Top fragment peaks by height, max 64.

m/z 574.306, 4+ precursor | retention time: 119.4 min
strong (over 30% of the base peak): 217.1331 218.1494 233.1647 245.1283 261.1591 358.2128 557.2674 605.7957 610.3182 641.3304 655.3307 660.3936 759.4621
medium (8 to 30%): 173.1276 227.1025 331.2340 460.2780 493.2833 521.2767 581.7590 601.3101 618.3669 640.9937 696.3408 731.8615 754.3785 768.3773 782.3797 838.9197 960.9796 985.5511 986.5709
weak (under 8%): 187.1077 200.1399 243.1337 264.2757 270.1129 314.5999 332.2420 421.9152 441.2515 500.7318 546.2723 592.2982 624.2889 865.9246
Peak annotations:
218.1494 → y2 +AK
331.2340 → y3 +L
460.2780 → y4 +E
660.3936 → y6 +SI
759.4621 → y7 +V
985.5511 → y9 +PE
493.2833 → y9 2+
696.3408 → y13 2+
731.8615 → y14 2+ +A
782.3797 → y15 2+ +T
838.9197 → y16 2+ +I
960.9796 → y18 2+ +PF
261.1591 → b2 +LF
618.3669 → b5 +IPF
200.1399 → y2-H2O
233.1647 → a2
358.2128 → FIP internal
655.3307 → PEVSIE internal
Potential peptides:
- LFIPFITAGDPVPEVSIELAK + a calcium ion in place of two protons (+37.947 Da) (site open) [90%]
From protein: Tryptophan synthase alpha chain (trpA, P07601) | Organism: Bacillus subtilis | Observed mass: 2293.195 Da

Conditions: The study's record names Escherichia coli and Bacillus subtilis subsp. subtilis 6051-HGW. The proteins were cleaved with trypsin. Precursors were fragmented using HCD; instrument: Q Exactive Plus.